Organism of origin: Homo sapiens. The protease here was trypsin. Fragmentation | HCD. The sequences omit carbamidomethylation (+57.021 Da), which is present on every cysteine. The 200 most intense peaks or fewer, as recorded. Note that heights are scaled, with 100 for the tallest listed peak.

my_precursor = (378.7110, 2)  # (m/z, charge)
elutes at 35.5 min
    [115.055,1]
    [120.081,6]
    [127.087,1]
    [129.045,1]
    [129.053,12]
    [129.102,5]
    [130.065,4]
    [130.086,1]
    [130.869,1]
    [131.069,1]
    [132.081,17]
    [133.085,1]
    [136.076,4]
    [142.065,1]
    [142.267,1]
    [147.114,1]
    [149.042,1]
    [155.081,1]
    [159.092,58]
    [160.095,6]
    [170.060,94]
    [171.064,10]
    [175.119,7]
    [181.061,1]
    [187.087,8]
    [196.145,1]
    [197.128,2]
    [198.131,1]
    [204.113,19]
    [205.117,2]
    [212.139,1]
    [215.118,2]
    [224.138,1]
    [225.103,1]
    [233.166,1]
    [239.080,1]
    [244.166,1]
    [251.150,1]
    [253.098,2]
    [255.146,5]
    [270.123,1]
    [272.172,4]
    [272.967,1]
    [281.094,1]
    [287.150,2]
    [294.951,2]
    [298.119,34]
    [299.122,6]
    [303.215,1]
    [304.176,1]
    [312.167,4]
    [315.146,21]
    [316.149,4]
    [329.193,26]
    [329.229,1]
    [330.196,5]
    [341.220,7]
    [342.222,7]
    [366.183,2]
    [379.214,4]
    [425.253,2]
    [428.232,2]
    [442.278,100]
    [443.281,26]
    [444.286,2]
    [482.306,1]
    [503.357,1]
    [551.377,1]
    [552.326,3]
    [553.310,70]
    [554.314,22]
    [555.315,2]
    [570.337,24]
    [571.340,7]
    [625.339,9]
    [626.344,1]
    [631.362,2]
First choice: WQLGPR - almost certain, 99%
Error: -0.5 ppm
Backbone bonds with an ion: 5 of 5
Neutral mass: 755.407 Da
Peak annotations:
- internal-GP-CO, 127.087
- internal-GP, 155.081
- immonium W, 159.092
- immonium W isotope, 160.095
- y1, 175.119
- y2-NH3, 255.146
- y2, 272.172
- a2, 287.150
- b2-NH3, 298.119
- b2-NH3 isotope, 299.122
- y3-NH3, 312.167
- b2, 315.146
- b2 isotope, 316.149
- y3, 329.193
- y3 isotope, 330.196
- y4-NH3, 425.253
- b3, 428.232
- y4, 442.278
- y4 isotope, 443.281
- y4 2nd isotope, 444.286
- y5-NH3, 553.310
- y5-NH3 isotope, 554.314
- y5-NH3 2nd isotope, 555.315
- y5, 570.337
- y5 isotope, 571.340